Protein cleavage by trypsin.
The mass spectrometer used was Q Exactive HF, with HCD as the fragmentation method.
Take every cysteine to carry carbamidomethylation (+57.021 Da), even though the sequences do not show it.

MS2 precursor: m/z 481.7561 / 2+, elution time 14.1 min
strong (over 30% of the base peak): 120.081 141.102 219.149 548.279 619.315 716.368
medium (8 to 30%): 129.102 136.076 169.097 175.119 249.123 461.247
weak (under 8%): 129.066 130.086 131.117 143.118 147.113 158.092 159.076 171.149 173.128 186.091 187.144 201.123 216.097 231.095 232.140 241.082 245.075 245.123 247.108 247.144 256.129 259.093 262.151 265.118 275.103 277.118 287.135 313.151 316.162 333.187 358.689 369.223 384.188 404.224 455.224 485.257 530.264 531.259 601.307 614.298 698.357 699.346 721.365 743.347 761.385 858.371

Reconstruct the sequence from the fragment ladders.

The neutral mass of the precursor (m/z 481.7561, 2+) is 961.498 Da.

y ladder from the C-terminus, baseline water + proton = 19.018:
y1 175.119: +156.101 = R
y2 262.151: +87.032 = S
y3 333.187: +71.036 = A
y4 404.224: +71.037 = A
y5 461.247: +57.023 = G
y6 548.279: +87.032 = S
y7 619.315: +71.036 = A
y8 716.368: +97.053 = P
From the final y ion to the full peptide (MH+): 246.14 = a gap consistent with F + V

Reading, N- to C-terminus: {246.14}PASGAASR (unresolved stretches are given as masses).

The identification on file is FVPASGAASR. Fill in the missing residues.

246.14: FV, 246.137 by calculation
Calculated mass 961.498 Da; observed 961.498 Da.

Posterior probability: 0.99
Peak assignments:
imm(F) 120.08
internal GA 129.07
internal PA-CO 141.10
y1-NH3 158.09
internal AS 159.08
internal PA 169.10
y1 175.12
internal ASG 216.10
a2 219.15
y2-NH3 245.12
b2 247.14
internal PAS 256.13
y2 262.15
internal ASGA 287.14
internal PASG 313.15
y3-NH3 316.16
y3 333.19
y8++ 358.69
internal PASGA 384.19
y4 404.22
internal PASGAA 455.22
y5 461.25
y6-H2O 530.26
y6 548.28
y7-H2O 601.31
y7 619.32
y8-H2O 698.36
y8-NH3 699.35
y8 716.37